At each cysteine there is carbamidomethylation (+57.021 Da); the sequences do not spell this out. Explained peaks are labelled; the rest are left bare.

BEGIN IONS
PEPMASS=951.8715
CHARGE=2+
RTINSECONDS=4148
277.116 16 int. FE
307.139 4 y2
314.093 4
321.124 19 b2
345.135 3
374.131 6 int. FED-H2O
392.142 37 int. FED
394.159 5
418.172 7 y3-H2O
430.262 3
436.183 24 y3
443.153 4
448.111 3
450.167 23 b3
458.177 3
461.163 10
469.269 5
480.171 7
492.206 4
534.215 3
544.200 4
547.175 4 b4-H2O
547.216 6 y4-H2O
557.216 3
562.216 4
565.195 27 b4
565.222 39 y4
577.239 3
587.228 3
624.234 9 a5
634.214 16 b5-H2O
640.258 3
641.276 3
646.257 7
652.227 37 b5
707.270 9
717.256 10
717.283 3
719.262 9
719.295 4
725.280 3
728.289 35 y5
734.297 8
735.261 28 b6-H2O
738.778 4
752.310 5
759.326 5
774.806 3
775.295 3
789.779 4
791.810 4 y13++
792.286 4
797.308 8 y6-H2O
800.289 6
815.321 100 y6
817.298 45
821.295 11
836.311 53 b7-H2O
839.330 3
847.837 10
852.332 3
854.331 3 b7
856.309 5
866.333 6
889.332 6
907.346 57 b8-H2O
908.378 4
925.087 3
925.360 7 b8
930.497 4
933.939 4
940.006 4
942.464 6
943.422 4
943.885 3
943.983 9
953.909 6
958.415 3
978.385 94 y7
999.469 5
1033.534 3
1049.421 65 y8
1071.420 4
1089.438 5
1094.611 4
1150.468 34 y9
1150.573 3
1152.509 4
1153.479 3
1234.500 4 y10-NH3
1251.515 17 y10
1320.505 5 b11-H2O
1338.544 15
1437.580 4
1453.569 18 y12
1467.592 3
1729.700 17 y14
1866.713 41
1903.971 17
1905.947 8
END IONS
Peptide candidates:
1. [Acetyl]-MFEDSTTAYSYEECK (confidence 99%)
Modifications: acetylation on the N-terminus | Elemental formula: C81H115N17O32S2 | Mass error: -2.7 ppm | Intensity explained: 66% | Bonds covered: 13 of 14 | Observed mass: 1901.728 Da | Order taken from the database: C14-K15

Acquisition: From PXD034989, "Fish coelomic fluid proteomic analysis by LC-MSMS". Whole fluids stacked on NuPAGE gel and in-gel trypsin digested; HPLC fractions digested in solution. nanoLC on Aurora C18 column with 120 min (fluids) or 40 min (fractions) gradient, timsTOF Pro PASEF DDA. Proteins were proteolysed with trypsin. The instrument used was timsTOF Pro.